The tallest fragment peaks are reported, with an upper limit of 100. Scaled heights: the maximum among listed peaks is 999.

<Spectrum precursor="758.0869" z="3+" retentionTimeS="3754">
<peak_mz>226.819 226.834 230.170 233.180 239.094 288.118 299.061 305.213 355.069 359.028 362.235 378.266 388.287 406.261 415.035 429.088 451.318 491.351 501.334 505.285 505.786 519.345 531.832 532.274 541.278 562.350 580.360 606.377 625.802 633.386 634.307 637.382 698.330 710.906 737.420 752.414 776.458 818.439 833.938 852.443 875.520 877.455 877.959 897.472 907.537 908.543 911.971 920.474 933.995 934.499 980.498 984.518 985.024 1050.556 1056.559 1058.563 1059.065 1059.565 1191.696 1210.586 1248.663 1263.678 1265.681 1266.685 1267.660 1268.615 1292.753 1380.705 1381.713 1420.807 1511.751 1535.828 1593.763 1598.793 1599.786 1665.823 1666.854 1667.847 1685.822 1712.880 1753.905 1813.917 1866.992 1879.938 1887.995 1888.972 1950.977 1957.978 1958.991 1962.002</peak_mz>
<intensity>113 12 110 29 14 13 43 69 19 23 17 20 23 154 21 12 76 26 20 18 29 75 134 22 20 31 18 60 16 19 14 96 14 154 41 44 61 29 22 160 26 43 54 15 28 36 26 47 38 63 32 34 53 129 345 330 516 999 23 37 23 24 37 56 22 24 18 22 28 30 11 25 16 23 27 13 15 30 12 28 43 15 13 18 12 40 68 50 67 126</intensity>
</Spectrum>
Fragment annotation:
ion	m/z
internal TEG	288.118
cleaved tag	305.213
a_1+	378.266
b_1+	406.261
y_1+	451.318
a_2+	491.351
b_2-H2O+	501.334
b_2+	519.345
y_7++	531.832
y_2-H2O+	562.350
y_2+	580.360
b_3+	606.377
y_3+	637.382
y_10++	710.906
b_4+	737.420
prec-NH3+++	752.414
y_4-NH3+	776.458
b_12++	818.439
y_12++	833.938
b_5+	852.443
y_5-NH3+	875.520
y_13++	877.455
y_13++ iso1	877.959
y_14++	933.995
y_14++ iso1	934.499
b_6+	980.498
y_8+	1191.696
b_8+	1210.586
y_9+	1292.753
b_10+	1380.705
b_10+ iso1	1381.713
y_10+	1420.807
y_11+	1535.828
y_13+	1753.905
y_14+	1866.992
Peptide call: (tmtpro)-TISMDQTEGLVRGEK(tmtpro) (prob. 99%)
Mods: a TMTpro tag on the N-terminus and a TMTpro tag on K15 | Calculated mass: 2271.2390 Da | Precursor error: -0.0 ppm | Matched intensity: 32% | Bond coverage: 12 of 14 | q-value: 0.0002 | Protein: ATP synthase subunit beta (atpD, Q6MGM7) | Position in protein: 59-73 | Neutral mass: 2271.239 Da | Order not fixed by the main ion series: G9-L10, V11-R12

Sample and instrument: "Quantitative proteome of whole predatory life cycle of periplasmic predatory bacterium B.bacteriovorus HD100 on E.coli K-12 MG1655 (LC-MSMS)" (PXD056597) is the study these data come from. Origin (species): Bdellovibrio bacteriovorus HD100. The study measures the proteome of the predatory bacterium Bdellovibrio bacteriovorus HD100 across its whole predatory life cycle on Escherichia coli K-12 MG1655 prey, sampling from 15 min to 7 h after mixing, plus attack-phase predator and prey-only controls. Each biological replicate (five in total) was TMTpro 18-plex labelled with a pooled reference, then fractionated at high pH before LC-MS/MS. Sample details: strain: HD100 and K-12 MG1655; material: cell pellet; genotype: wild type; medium: Ca/HEPES buffer. The sample was digested using trypsin. Note that the instrument was Orbitrap Fusion Lumos.